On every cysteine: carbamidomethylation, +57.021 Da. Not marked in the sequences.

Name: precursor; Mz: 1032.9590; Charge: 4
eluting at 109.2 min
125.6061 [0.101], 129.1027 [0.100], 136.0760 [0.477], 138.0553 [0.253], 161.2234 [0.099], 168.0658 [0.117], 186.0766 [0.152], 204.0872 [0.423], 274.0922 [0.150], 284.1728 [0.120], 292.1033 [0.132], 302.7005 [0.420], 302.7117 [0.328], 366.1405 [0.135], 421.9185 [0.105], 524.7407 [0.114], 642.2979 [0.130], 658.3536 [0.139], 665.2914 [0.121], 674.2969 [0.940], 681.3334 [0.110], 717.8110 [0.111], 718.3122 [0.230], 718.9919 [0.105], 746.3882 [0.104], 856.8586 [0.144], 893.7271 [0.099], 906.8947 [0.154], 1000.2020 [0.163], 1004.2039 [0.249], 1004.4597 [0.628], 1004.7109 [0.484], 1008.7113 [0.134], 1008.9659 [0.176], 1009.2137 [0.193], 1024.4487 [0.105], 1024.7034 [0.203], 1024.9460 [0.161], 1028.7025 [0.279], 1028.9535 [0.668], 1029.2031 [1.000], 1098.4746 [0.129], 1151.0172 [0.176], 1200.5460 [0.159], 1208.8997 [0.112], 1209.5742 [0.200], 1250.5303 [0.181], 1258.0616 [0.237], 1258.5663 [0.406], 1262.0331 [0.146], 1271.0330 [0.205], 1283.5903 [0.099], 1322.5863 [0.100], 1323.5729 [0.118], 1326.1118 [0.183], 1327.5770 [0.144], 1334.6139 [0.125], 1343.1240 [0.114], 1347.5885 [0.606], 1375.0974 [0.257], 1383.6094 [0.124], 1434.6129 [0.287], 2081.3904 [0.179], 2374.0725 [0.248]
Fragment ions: 284.1728 -> y_2, 658.3536 -> y_6, 524.7407 -> y_9²⁺, 1250.5303 -> y_11, 1347.5885 -> y_12, 674.2969 -> y_12²⁺, 1434.6129 -> y_13, 717.8110 -> y_13²⁺, 856.8586 -> y_15²⁺, 1098.4746 -> y_20²⁺, 129.1027 -> y_1-H2O, 1283.5903 -> y_12-CH4SO, 642.2979 -> y_12-CH4SO²⁺, 665.2914 -> y_12-H2O²⁺, 1262.0331 -> y_23-NH3²⁺, 1322.5863 -> b_13-NH3, 746.3882 -> b_15-H3PO4²⁺, 1151.0172 -> b_22-NH3²⁺, 1200.5460 -> b_23-NH3²⁺, 1258.0616 -> b_24-NH3²⁺, 1028.7025 -> parent-NH3⁴⁺, 136.0760 -> imm(Y), 1028.9535 -> parent-NH3⁴⁺ iso1, 1029.2031 -> parent-NH3⁴⁺ iso2, 1258.5663 -> b_24-NH3²⁺ iso1
Top hit: QS(+79.97)PDHPTVGAGVLHITENGPTEVDYSPSDM(+15.99)QDSSLSHK
Est. probability: 0.50
Lower-ranked matches: QSPDHPT(+79.97)VGAGVLHITENGPTEVDYSPSDM(+15.99)QDSSLSHK (confidence 0.10)
Same sequence; the site is what is uncertain.
Observed mass: 4127.807 Da

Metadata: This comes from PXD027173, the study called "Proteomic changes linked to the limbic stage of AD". Biological source: Homo sapiens. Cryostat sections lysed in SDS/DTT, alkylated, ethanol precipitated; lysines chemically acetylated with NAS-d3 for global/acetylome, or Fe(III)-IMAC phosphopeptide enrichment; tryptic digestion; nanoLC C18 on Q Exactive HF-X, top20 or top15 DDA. The sample: material: brain tissue, hippocampal formation; clinical group: Alzheimer's disease (Braak stage III-IV); extract: Fe(III)-IMAC phosphopeptide enrichment. Enzymatic digestion was performed using trypsin. Peptide fragmentation: HCD.